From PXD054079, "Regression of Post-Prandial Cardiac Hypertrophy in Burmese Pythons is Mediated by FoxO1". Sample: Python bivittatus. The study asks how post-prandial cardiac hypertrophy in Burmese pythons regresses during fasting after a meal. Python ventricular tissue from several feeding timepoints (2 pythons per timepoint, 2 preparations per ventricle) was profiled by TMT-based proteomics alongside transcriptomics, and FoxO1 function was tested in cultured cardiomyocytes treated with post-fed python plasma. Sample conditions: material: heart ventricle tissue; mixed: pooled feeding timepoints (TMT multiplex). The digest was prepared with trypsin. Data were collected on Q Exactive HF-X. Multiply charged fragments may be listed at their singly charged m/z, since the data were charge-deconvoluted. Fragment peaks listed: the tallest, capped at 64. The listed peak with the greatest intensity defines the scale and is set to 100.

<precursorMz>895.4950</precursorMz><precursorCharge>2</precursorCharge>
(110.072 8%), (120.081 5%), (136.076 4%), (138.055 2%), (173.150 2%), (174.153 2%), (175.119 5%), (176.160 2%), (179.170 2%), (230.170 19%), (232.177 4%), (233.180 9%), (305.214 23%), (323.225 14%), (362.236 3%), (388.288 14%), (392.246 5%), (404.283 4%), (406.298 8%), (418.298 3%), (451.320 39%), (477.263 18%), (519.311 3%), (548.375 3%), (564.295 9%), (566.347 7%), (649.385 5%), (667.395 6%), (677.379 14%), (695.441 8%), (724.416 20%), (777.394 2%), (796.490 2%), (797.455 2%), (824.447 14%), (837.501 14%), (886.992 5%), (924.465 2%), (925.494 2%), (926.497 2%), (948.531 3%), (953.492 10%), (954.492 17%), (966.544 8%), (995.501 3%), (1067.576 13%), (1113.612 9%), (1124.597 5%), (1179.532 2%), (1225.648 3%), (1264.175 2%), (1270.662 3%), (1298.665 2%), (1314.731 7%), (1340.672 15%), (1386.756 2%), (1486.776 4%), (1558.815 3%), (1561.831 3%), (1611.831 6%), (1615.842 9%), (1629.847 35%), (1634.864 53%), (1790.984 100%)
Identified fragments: 120.081 [imm(F)] | 305.214 [whole tag] | 362.236 [b(1)] | 451.320 [y(1)] | 477.263 [b(2)] | 564.295 [b(3)] | 566.347 [y(2)] | 649.385 [y(3)-H2O] | 667.395 [y(3)] | 677.379 [b(4)] | 724.416 [y(4)] | 824.447 [b(5)] | 837.501 [y(5)] | 925.494 [a(6)] | 926.497 [a(6) M+1] | 948.531 [y(6)-H2O] | 953.492 [b(6)] | 966.544 [y(6)] | 1113.612 [y(7)]
Suggested sequence: [+304.2071]-GDSLFELGTDK[+304.2071]
Confidence: very strong
Modifications: a TMTpro tag on the N-terminus and a TMTpro tag on K11; Chemical formula: C67[13C]14H130N14[15N]4O26; Precursor error: -0.0 ppm; Matched intensity: 33%; Source protein: Translation initiation factor eIF2B subunit gamma (EIF2B3, A0A9F5IMN2); Position in protein: 267-277; Precursor neutral mass: 1788.975 Da